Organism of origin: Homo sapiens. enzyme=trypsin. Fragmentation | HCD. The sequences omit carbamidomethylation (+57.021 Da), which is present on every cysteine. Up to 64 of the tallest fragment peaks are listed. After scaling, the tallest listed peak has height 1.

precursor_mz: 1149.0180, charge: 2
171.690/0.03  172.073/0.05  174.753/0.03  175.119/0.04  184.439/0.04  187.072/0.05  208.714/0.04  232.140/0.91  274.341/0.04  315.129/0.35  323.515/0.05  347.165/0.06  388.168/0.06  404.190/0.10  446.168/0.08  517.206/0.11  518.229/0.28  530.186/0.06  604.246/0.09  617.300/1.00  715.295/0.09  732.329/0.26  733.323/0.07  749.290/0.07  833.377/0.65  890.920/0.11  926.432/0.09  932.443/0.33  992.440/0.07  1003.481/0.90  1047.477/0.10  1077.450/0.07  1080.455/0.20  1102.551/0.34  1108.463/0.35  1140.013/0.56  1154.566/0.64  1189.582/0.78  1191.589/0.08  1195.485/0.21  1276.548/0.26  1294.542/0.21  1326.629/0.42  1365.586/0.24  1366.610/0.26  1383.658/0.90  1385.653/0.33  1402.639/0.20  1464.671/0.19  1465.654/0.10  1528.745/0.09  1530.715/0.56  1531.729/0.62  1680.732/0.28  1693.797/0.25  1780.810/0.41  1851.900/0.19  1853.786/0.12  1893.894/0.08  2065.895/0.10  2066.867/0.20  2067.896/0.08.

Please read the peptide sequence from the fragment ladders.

The precursor m/z of 1149.0180 at charge 2+ translates to a neutral mass of 2296.021 Da.

y ladder from the C-terminus, baseline water + proton = 19.018:
y1 175.119: +156.101 = R
y2 232.140: +57.021 = G
y3 347.165: +115.025 = D
y4 404.190: +57.025 = G
y5 518.229: +114.039 = N
y6 617.300: +99.071 = V
y7 732.329: +115.029 = D
y8 833.377: +101.048 = T
y9 932.443: +99.066 = V
y10 1003.481: +71.038 = A
y11 1102.551: +99.070 = V
y12 1189.582: +87.031 = S
y13 1326.629: +137.047 = H
y14 1383.658: +57.029 = G
y15 1530.715: +147.057 = F
y16 1693.797: +163.082 = Y
y17 1780.810: +87.013 = S
The whole peptide (MH+) lies 516.22 above the last y ion, matching an unresolved gap

b series, N-terminal residue first, counted from a proton (1.007):
b ion 187.072: +186.065 = a gap that could be W, or A + D, or E + G
b ion 315.129: +128.057 = Q
b ion 446.168: +131.039 = M
b ion 517.206: +71.038 = A
b ion 604.246: +87.040 = S
b ion 1108.463: +504.217 = an unresolved gap
b ion 1195.485: +87.022 = S
b ion 1294.542: +99.057 = V
b ion 1365.586: +71.044 = A
b ion 1464.671: +99.085 = V
b ion 1680.732: +216.061 = a gap that could be D + T, or E + S
b ion 2065.895: +385.163 = an unresolved gap
MH+ - H2O - last b ion: 213.12 = a gap that could be G + R, or N + V

Putting the steps together: [186.065]QMASYFGHSVAVTDVNGDGR. This is not a full sequence.

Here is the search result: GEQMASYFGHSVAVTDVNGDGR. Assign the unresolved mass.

186.065: GE, 186.064 by calculation
Peptide mass: 2296.018 Da (calculated).

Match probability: 99%
Marked peaks: 617.300: y6, 232.140: y2, 1003.481: y10, 1383.658: y14, 1189.582: y12, 833.377: y8, 1531.729: y15 M+1, 1530.715: y15, 1140.013: prec-18^2+, 1326.629: y13, 1780.810: y17, 1108.463: b10, 315.129: b3, 1102.551: y11, 932.443: y9, 1680.732: b16, 518.229: y5, 732.329: y7, 1276.548: b12-18, 1693.797: y16, 1365.586: b13, 1195.485: b11, 1294.542: b12, 1080.455: a10, 1464.671: b14, 890.920: y17^2+, 517.206: b5, 1047.477: y20-17^2+, 2065.895: b20, 404.190: y4, 715.295: y7-17, 604.246: b6, 926.432: y18^2+, 446.168: b4, 749.290: b7-18, 347.165: y3, 187.072: b2, 172.073: internal NG, 175.119: y1